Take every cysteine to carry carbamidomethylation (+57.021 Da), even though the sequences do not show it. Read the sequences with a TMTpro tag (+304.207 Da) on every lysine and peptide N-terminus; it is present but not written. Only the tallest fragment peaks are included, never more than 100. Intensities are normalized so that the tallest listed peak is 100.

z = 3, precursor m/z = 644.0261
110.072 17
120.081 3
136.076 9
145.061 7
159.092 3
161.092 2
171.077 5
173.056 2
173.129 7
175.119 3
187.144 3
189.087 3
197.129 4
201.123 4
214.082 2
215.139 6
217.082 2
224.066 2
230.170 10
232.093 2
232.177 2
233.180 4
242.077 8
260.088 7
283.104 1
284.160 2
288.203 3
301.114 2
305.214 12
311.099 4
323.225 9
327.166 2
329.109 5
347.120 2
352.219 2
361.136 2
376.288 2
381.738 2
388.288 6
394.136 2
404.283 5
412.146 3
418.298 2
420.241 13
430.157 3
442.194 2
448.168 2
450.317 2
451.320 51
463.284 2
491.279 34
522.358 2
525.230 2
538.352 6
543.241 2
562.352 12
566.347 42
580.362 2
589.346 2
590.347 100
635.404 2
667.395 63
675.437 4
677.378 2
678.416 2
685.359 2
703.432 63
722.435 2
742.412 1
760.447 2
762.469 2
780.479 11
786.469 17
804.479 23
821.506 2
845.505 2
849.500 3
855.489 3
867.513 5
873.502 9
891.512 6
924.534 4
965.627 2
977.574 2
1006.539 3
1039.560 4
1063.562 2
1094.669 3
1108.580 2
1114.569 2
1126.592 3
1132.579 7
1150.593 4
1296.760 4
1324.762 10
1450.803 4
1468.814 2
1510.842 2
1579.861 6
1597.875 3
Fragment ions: 451.320 y(1)+ +K; 566.347 y(2)+ +D; 667.395 y(3)+ +T; 780.479 y(4)+ +L; 867.513 y(5)+ +S; 924.534 y(6)+ +G; 1039.560 y(7)+ +N(deam); 1126.592 y(8)+ +S; 1510.842 y(12)+; 420.241 b(1)+ +D; 491.279 b(2)+ +A; 590.347 b(3)+ +V; 703.432 b(4)+ +I; 804.479 b(5)+ +T; 891.512 b(6)+ +S; 1006.539 b(7)+ +N(deam); 1063.562 b(8)+ +G; 1150.593 b(9)+ +S; 762.469 y(4)-H2O+; 381.738 y(4)-H2O++; 849.500 y(5)-H2O+; 1108.580 y(8)-H2O+; 786.469 b(5)-H2O+; 873.502 b(6)-H2O+; 1132.579 b(9)-H2O+; 463.284 a(2)+; 562.352 a(3)+; 675.437 a(4)+; 145.061 int GS; 161.092 int TS-CO; 171.077 int TS-H2O; 173.056 int N(deam)G; 173.129 int SL-CO; 187.144 int IT-CO; 189.087 int TS; 197.129 int IT-H2O; 201.123 int SL; 215.139 int IT; 217.082 int TD; 242.077 int SN(deam)G-H2O; 260.088 int SN(deam)G; 347.120 int SN(deam)GS; 361.136 int TSN(deam)G; 305.214 whole tag
Best match: DAVITSN(deam)GSLTDK
Estimated confidence: very strong, 99%
Modified residues: deamidation on N7
Molecular formula: C70[13C]14H142N16[15N]4O30
Monoisotopic mass: 1929.0552 Da
Share of listed intensity explained: 75%
Bonds covered: 12 of 12
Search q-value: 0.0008
From protein: Alpha-aminoadipic semialdehyde synthase, mitochondrial (AASS, A0A9F3QRM8)

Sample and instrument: Sample organism: Python bivittatus. Sample details: material: heart ventricle tissue; mixed: pooled feeding timepoints (TMT multiplex). Digestion: trypsin. Spectrometer: Q Exactive HF-X. Charge deconvolution was applied to those fragments whose charge was readable.